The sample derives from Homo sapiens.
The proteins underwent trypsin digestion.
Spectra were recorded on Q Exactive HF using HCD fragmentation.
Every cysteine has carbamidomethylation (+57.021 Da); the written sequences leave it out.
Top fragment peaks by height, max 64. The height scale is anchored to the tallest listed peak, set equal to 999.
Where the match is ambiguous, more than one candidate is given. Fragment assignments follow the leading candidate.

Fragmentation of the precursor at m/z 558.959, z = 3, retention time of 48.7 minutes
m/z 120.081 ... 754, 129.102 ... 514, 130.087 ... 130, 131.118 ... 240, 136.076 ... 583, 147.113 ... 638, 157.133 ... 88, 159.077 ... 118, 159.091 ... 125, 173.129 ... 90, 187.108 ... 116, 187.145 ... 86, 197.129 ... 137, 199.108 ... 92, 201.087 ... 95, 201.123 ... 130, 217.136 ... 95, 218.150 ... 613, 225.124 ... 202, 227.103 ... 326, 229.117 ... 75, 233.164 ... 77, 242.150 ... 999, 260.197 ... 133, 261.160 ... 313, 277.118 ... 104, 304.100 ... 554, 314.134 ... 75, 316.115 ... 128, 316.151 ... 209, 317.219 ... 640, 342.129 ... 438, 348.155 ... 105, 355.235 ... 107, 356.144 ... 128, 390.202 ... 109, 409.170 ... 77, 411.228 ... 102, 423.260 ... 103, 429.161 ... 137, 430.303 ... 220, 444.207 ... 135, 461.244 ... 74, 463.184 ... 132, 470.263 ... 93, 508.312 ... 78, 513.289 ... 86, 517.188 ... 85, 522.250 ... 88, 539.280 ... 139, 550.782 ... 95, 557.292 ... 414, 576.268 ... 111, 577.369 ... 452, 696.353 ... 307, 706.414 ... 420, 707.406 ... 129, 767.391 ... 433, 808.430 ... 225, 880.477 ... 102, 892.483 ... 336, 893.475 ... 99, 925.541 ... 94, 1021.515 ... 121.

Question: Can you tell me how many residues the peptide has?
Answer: Length: 15 residues.

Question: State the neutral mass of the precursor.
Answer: 1673.855 Da, where the mass equals 3 times (m/z − 1.00728).

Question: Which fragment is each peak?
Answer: imm(F) at 120.08; y1-H2O at 129.10; y1-NH3 at 130.09; y1 at 147.11; internal PE-CO at 199.11; internal AE at 201.09; y2-NH3 at 201.12; y2 at 218.15; b2-NH3 at 225.12; internal PE at 227.10; internal LD at 229.12; internal FI-CO at 233.16; b2 at 242.15; internal FI at 261.16; internal EF at 277.12; internal SPE at 314.13; internal EDA at 316.12; internal LDS at 316.15; y3 at 317.22; internal PED at 342.13; internal AEF at 348.16; b3 at 355.24; internal EFI at 390.20; internal DSPE at 429.16; y4 at 430.30; internal QLDS at 444.21; internal DAEF at 463.18; b4 at 470.26; b5-H2O at 539.28; y10-H2O^2+ at 550.78; b5 at 557.29; y5 at 577.37; y6 at 706.41; y8 at 892.48; y9 at 1021.52

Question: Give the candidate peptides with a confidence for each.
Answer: LQLDSPEDAEFIVAK
Estimated probability: 99%
Not ruled out: n/a

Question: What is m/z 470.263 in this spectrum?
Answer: m/z 470.263 corresponds to b4, i.e. the first 4 residues (LQLD), charge 1+.

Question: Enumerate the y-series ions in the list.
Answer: y1, y2, y3, y4, y5, y6, y8 and y9.

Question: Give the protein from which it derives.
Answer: 26S proteasome non-ATPase regulatory subunit 3 (PSMD3, O43242), residues 426 to 440.